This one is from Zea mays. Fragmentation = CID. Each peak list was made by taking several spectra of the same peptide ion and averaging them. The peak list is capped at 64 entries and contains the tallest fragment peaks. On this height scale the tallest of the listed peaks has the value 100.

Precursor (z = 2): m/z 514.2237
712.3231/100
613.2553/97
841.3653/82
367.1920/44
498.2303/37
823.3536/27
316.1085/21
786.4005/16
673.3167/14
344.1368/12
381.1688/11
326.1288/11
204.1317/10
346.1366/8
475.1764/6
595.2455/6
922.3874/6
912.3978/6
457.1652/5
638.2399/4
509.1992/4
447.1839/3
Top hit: DAEVDMYGK - confident, 99%
PTMs: none
Formula: C43H66N10O17S
Bond coverage: 7 of 8
From protein: 3-hydroxyindolin-2-one monooxygenase (CYP71C1, Q43250)
Species: Zea mays
Annotation:
712.3231  y6
613.2553  y5
841.3653  y7
367.1920  y3
498.2303  y4
823.3536  y7-H2O
316.1085  b3
344.1368  internal EVD
326.1288  internal EVD-H2O
204.1317  y2
346.1366  internal VDM
475.1764  internal EVDM
595.2455  y5-H2O
912.3978  y8
509.1992  internal VDMY